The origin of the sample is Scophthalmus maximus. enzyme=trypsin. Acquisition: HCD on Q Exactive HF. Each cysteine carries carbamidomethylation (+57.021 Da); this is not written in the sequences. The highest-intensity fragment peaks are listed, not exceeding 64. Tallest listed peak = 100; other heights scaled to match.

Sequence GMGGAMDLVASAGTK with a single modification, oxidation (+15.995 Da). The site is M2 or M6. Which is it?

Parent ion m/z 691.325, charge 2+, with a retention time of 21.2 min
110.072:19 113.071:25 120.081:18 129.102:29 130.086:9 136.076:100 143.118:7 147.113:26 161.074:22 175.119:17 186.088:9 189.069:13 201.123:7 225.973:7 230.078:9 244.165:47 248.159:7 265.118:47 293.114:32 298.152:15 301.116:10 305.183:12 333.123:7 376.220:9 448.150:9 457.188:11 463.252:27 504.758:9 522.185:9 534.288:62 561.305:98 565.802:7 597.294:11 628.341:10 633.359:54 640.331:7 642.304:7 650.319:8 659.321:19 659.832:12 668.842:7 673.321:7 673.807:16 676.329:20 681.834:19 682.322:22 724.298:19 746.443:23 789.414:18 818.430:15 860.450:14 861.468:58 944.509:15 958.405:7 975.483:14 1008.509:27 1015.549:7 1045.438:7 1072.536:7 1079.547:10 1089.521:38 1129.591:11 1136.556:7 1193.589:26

Ion(s) b2 at 189.069, y10 at 1008.509 and y13 at 1193.589: match for M6, no match for M2. The site is M6: GMGGAM[+15.9949]DLVASAGTK.

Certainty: 99%
Marked peaks: 534.288: y6, 861.468: y9, 633.359: y7, 129.102: y1-H2O, 1008.509: y10, 463.252: y5, 1193.589: y13, 147.113: y1, 746.443: y8, 161.074: a2, 682.322: p-H2O 2+, 944.509: y10-CH4SO, 189.069: b2, 305.183: y3, 1129.591: y13-CH4SO, 457.188: b6-CH4SO, 597.294: y13 2+, 1079.547: y11, 130.086: y1-NH3, 186.088: int. GGA, 376.220: y4, 504.758: y10 2+, 248.159: y2, 1015.549: y11-CH4SO, 1136.556: y12, 333.123: int. GGAM[+15.9949]